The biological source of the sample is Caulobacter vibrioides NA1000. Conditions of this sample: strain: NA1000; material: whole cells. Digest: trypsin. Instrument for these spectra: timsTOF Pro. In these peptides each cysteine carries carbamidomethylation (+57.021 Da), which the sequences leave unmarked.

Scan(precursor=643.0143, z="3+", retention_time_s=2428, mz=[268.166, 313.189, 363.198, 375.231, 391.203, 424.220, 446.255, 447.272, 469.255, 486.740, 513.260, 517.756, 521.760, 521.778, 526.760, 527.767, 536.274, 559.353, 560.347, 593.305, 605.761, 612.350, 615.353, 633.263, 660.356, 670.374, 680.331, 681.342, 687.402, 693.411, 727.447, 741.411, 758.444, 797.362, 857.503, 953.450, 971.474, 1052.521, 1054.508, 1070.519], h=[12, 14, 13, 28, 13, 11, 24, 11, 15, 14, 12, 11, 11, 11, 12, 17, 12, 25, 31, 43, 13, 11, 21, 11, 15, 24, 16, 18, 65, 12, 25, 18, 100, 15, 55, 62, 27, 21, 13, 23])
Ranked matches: {"GVAVHESFGSVVAQIAEVK": "99%"}
Elemental formula: C86H139N23O27
Theoretical neutral mass: 1926.0211 Da
Mass error: -0.0 ppm
Share of listed intensity explained: 64%
Cleavages seen: 9 of 18
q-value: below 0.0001
Taxon: Caulobacter vibrioides
Residues the ladder does not order: G1-E6, F8-S10, E17-K19
Labelled peaks: int. AQI at 313.189; y3 at 375.231; y4 at 446.255; b11-H2O++ at 526.760; y5 at 559.353; b6 at 593.305; y12-H2O++ at 615.353; y6-NH3 at 670.374; b7 at 680.331; y6 at 687.402; y7-NH3 at 741.411; y7 at 758.444; y8 at 857.503; b10-H2O at 953.450; b10 at 971.474; b11-H2O at 1052.521; b11 at 1070.519